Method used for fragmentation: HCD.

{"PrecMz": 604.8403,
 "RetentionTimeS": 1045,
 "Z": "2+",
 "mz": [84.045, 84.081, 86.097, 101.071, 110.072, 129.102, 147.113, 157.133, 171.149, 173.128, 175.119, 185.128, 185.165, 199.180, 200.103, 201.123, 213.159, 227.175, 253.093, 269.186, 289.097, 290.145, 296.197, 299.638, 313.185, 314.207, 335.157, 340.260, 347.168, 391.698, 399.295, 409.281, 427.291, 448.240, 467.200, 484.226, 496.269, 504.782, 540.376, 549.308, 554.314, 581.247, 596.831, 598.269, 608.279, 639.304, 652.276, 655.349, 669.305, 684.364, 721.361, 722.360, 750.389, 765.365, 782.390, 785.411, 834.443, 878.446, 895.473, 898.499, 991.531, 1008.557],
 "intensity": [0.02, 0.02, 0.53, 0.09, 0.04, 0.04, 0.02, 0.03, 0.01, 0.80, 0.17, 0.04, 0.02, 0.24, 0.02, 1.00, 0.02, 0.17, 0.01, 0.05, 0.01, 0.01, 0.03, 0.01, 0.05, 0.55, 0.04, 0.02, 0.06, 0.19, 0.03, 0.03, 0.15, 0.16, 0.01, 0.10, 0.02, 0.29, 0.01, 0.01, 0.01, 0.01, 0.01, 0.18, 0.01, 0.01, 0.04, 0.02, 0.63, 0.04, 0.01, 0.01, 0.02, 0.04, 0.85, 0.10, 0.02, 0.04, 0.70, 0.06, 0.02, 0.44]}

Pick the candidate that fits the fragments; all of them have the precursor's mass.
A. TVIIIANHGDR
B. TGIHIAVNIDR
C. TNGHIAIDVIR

A, sequence TVIIIANHGDR.

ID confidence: near certain
Identified fragments: 201.12 [b2], 782.39 [y7], 173.13 [a2], 895.47 [y8], 669.31 [y6], 314.21 [b3], 86.10 [Imm-L/I], 1008.56 [y9], 504.78 [y9²⁺], 199.18 [int. II-CO], 391.70 [y7²⁺], 598.27 [y5], 175.12 [y1], 227.18 [int. II], 448.24 [y8²⁺], 427.29 [b4], 484.23 [y4], 347.17 [y3], 110.07 [Imm-H], 765.37 [y7-NH3], 335.16 [y6²⁺], 652.28 [y6-NH3], 185.13 [int. IA], 878.45 [y8-NH3], 157.13 [int. IA-CO], 399.30 [a4], 296.20 [b3-H2O], 409.28 [b4-H2O], 213.16 [int. VI], 185.17 [int. VI-CO], 991.53 [y9-NH3], 340.26 [int. III], 496.27 [y9-NH3²⁺], 540.38 [b5], 290.15 [y2], 299.64 [y5²⁺], 467.20 [y4-NH3], 554.31 [y10²⁺], 581.25 [y5-NH3]